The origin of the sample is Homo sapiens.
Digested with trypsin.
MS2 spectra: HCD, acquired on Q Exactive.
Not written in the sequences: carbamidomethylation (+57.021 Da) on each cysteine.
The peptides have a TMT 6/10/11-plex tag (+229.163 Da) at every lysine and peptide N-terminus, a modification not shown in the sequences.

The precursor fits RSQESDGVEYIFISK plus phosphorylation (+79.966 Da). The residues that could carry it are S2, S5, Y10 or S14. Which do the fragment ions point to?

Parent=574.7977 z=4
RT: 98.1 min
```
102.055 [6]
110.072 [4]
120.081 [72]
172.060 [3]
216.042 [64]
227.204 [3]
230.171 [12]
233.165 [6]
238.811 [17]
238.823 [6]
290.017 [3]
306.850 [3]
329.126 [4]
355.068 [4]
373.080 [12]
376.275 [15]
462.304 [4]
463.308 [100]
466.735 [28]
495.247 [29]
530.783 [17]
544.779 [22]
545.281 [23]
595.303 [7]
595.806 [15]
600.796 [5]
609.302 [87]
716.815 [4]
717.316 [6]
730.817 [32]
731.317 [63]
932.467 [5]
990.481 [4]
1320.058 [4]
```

The observation of y2 at 463.308 and b10^2+ at 730.817 is consistent with Y10 and inconsistent with S14. The evidence from b6^2+ at 466.735, b7^2+ at 495.247 and b9^2+ at 609.302 fits Y10 and not S5. Localization to Y10 is in line with b6^2+ at 466.735, b7^2+ at 495.247 and b9^2+ at 609.302; localization to S2 is not. The answer is Y10, corresponding to RSQESDGVEY(ph)IFISK.

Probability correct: 99%
Peak assignments: y2 463.308, b9^2+ 609.302, F immonium 120.081, Y(ph) immonium 216.042, b10^2+ 730.817, b7^2+ 495.247, b6^2+ 466.735, b8^2+ 13C 545.281, b8^2+ 544.779, y1 376.275, y7-H2O^2+ 595.806, intact tag 230.171, int. EY(ph) 373.080, E immonium 102.055, b6 932.467, int. EY(ph)-H2O 355.068